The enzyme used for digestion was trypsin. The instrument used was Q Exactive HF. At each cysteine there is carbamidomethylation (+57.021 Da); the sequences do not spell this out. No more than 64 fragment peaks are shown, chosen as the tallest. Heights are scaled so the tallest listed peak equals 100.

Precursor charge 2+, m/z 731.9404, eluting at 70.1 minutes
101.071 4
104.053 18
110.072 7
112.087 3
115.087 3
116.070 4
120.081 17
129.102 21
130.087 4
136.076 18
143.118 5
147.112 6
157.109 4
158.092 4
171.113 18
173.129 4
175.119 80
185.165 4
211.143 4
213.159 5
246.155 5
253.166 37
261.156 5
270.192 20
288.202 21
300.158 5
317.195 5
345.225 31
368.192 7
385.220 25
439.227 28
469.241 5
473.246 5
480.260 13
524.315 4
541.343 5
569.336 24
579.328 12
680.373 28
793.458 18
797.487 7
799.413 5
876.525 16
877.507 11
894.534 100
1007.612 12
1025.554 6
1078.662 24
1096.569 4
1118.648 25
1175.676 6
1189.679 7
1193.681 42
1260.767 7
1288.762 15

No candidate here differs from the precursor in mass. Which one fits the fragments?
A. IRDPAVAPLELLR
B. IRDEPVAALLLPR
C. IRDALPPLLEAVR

(C)
The b and y ions that match come to 8 for A, 6 for B and 14 for C.

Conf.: secure
Assigned peaks:
y8	894.53
y1	175.12
y11	1193.68
b2-NH3	253.17
y3	345.23
b4-NH3	439.23
b10	1118.65
b3	385.22
y10	1078.66
b5	569.34
b2	270.19
int. AV	171.11
b8	876.53
b12	1288.76
y9	1007.61
y8-NH3	877.51
y7	797.49
b3-NH3	368.19
b11	1189.68
a12	1260.77
y11-H2O	1175.68
int. AV-CO	143.12
a5	541.34
y1-NH3	158.09
int. LP	211.14
y1-H2O	157.11
R-NH3 immonium	112.09